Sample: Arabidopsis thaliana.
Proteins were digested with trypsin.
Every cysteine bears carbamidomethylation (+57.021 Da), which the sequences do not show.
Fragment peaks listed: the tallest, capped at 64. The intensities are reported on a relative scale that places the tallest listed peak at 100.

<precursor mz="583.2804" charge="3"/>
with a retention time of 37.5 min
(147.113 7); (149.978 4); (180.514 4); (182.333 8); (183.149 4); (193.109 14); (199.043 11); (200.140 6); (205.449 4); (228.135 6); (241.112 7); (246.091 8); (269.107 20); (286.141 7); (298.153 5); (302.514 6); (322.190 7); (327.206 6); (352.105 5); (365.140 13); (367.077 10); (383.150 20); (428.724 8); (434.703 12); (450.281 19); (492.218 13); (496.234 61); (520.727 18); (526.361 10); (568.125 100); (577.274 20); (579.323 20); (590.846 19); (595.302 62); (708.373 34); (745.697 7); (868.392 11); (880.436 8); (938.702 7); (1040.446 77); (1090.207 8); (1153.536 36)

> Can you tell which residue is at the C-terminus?
Lysine, i.e. K.

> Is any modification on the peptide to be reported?
The answer is no.

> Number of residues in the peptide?
Residue count: 14.

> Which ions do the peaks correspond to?
y1 147.113 | NL-CO internal 200.140 | NL internal 228.135 | a2 241.112 | MN internal 246.091 | b2 269.107 | LGD internal 286.141 | b5++ 298.153 | b3-H2O 365.140 | b3 383.150 | y6++ 434.703 | y3 450.281 | y7++ 492.218 | b4 496.234 | b9++ 520.727 | y9++ 577.274 | y4 579.323 | b5 595.302 | b6 708.373 | y6 868.392 | b8 880.436 | b9 1040.446 | y9 1153.536

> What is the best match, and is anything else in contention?
1. HMNLVLGDCEEFRK (confidence 99%)

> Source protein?
Small nuclear ribonucleoprotein-associated protein (At4g20440, A0A384KCA8), residues 37 to 50 (shared; other genes: 4).

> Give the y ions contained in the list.
y1, y3, y4, y6, y7 and y9.

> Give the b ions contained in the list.
b2, b3, b4, b5, b6, b8 and b9.